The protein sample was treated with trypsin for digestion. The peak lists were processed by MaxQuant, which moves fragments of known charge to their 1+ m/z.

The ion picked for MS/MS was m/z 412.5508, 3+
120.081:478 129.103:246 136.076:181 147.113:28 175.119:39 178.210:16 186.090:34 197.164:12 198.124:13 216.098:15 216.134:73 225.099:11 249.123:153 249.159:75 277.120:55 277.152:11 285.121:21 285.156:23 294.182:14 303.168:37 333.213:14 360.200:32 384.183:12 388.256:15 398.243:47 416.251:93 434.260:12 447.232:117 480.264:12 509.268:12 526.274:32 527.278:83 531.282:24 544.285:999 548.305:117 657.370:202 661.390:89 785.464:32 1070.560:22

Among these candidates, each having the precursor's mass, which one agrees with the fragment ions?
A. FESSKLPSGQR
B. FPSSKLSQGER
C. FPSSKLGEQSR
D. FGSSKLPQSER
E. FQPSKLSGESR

A fits best. Ion matches (b and y): 8 for A, 1 for B, 1 for C, 1 for D and 1 for E.

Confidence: near certain
Peak identities:
544.285	y5
120.081	imm F
657.370	y6
249.123	a2
447.232	y4
416.251	internal SSKL
216.134	internal SK
277.120	b2
175.119	y1
303.168	internal SSK
360.200	y3
785.464	y7
526.274	y5-18
285.156	internal SSK-18
1070.560	y10-18
198.124	internal SK-18
480.264	y9^2